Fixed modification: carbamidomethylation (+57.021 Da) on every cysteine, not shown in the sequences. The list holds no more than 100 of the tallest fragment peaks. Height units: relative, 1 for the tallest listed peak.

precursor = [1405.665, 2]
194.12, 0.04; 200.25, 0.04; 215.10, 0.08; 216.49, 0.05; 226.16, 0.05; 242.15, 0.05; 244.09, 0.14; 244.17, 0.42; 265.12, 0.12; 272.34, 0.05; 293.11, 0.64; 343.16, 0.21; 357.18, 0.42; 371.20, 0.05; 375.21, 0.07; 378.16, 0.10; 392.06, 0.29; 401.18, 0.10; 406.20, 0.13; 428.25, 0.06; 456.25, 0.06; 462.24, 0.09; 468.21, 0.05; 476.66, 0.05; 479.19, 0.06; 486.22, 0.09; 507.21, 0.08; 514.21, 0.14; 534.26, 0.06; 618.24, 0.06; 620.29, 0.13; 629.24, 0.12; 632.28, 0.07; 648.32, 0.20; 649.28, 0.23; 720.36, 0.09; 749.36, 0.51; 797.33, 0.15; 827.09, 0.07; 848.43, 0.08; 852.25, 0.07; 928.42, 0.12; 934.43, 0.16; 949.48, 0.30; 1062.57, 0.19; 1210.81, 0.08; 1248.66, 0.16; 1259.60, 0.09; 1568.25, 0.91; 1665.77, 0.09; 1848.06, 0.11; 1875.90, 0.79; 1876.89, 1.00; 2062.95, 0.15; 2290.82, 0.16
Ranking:
1. YELQDVWPDSVDDSVITVTWSMPK 0.99
Modified residues: none
Backbone bonds with an ion: 15 of 23
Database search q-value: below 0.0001
Measured neutral mass: 2809.315 Da
Assigned peaks: 215.10 is int DV; 226.16 is y2-H2O+; 242.15 is int LQ; 244.09 is int QD; 244.17 is y2+; 265.12 is a2+; 293.11 is b2+; 343.16 is int QDV; 357.18 is int LQD; 375.21 is y3+; 401.18 is int DVW; 406.20 is b3+; 456.25 is int LQDV; 462.24 is y4+; 486.22 is int ELQD; 514.21 is int PDSVD; 534.26 is b4+; 629.24 is int PDSVDD; 648.32 is y5+; 649.28 is b5+; 749.36 is y6+; 848.43 is y7+; 934.43 is b7+; 949.48 is y8+; 1062.57 is y9+; 1248.66 is y11+; 1259.60 is y22++; 1876.89 is y17+; 2062.95 is y18+

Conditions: Taxonomy: Schistosoma mansoni. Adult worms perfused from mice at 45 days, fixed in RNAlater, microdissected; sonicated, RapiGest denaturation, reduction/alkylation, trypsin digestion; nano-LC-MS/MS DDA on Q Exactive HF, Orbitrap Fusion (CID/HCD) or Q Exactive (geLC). Sample conditions: material: esophageal fragment; time: adult, 45 days after mouse infection. Proteins were digested with trypsin.